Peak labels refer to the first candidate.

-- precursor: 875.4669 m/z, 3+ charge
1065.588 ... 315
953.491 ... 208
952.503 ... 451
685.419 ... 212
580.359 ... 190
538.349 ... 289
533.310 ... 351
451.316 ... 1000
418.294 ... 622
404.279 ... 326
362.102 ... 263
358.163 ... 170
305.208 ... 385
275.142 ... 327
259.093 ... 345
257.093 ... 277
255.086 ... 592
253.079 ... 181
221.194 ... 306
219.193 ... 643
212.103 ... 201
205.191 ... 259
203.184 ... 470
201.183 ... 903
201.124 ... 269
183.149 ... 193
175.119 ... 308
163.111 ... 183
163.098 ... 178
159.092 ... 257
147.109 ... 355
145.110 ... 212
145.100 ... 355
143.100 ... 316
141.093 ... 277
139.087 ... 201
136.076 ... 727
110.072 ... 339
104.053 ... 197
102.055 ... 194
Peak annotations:
y1: 175.119
imm(E): 102.055
imm(M): 104.053
Best match: [iTRAQ8plex]-QEFLLAGPGGLGMFATVAGISQR (weak, 60%)

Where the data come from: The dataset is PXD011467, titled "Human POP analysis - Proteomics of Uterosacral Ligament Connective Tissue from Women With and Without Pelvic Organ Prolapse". Sample source (organism): Homo sapiens. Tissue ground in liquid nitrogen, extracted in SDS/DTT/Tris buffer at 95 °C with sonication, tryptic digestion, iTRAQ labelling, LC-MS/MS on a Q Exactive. The sample: material: uterosacral ligament connective tissue. Enzyme used for proteolysis: trypsin. MS/MS acquired on Q Exactive.